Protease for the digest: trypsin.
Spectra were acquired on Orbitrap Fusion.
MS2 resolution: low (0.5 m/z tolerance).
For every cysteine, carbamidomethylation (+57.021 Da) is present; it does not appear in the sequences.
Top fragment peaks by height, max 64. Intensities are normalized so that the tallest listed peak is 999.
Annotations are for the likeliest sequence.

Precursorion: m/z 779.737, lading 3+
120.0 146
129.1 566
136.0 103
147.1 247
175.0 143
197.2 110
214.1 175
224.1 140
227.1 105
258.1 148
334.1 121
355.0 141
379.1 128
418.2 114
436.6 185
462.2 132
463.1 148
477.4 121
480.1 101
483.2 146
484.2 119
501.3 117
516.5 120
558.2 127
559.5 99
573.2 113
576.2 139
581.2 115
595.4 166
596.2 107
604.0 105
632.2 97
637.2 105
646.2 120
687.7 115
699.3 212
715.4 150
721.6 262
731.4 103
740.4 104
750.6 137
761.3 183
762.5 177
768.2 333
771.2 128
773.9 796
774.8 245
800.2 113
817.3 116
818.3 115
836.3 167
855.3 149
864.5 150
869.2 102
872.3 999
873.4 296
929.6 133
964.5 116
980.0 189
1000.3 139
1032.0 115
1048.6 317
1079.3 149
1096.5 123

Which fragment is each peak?
ion	m/z
y1	147.1
y7	872.3
y8	1000.3
y15^2	929.6
y16^2	980.0
y17^2	1048.6
b3	379.1
b4	480.1
b17^2	1032.0
y1-H2O	129.1
b2-H2O	224.1
b4-H2O	462.2
b4-NH3	463.1
b8-H2O	964.5
a2	214.1
parent-H2O^3	773.9
imm(F)	120.0
y7 M+1	873.4

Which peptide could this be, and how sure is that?
1. QLHTLQNFQNLKPQEENQK (99%)

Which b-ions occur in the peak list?
b3, b4 and b17.

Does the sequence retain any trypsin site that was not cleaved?
Count: 0.

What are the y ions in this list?
y1, y7, y8, y15, y16 and y17.